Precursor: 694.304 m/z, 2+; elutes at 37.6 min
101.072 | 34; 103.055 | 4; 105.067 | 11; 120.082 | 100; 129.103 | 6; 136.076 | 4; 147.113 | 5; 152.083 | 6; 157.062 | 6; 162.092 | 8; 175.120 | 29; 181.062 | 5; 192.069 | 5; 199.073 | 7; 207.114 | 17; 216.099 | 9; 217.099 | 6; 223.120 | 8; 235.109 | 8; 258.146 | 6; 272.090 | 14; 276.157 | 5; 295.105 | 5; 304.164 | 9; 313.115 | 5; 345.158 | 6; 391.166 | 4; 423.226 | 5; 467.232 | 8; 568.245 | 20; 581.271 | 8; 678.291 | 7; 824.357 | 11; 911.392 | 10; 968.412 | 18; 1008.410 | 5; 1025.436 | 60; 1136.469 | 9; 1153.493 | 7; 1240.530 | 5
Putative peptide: FSQGGSENNYER
Est. probability: 99%
Molecular formula: C57H82N18O23; Matched intensity: 77%; Protein: ATP-dependent Clp protease ATP-binding subunit ClpC1 (clpC1, A0R574); Residues: 681-692; Observed mass: 1386.593 Da; Cleavage: one end was not made by the enzyme
Peak annotations:
101.072 | 34 [imm Q]; 103.055 | 4 [?]; 105.067 | 11 [?]; 120.082 | 100 [imm F]; 129.103 | 6 [?]; 136.076 | 4 [imm Y]; 147.113 | 5 [?]; 152.083 | 6 [?]; 157.062 | 6 [?]; 162.092 | 8 [?]; 175.120 | 29 [y1]; 181.062 | 5 [?]; 192.069 | 5 [?]; 199.073 | 7 [?]; 207.114 | 17 [a2]; 216.099 | 9 [internal-SQ]; 217.099 | 6 [b2-H2O]; 223.120 | 8 [?]; 235.109 | 8 [b2]; 258.146 | 6 [?]; 272.090 | 14 [?]; 276.157 | 5 [?]; 295.105 | 5 [?]; 304.164 | 9 [y2]; 313.115 | 5 [?]; 345.158 | 6 [b3-H2O]; 391.166 | 4 [?]; 423.226 | 5 [?]; 467.232 | 8 [y3]; 568.245 | 20 [y10-H2O²⁺]; 581.271 | 8 [y4]; 678.291 | 7 [y5-NH3]; 824.357 | 11 [y6]; 911.392 | 10 [y7]; 968.412 | 18 [y8]; 1008.410 | 5 [y9-NH3]; 1025.436 | 60 [y9]; 1136.469 | 9 [y10-NH3]; 1153.493 | 7 [y10]; 1240.530 | 5 [y11]

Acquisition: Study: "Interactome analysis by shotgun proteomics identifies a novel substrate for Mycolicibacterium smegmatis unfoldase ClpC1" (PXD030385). The specimen is from Mycolicibacterium smegmatis MC2 155. The sample: strain: MC2155; treatment: anti-FLAG co-immunoprecipitation. Digestion of the proteins employed trypsin. For these measurements the instrument was Q Exactive.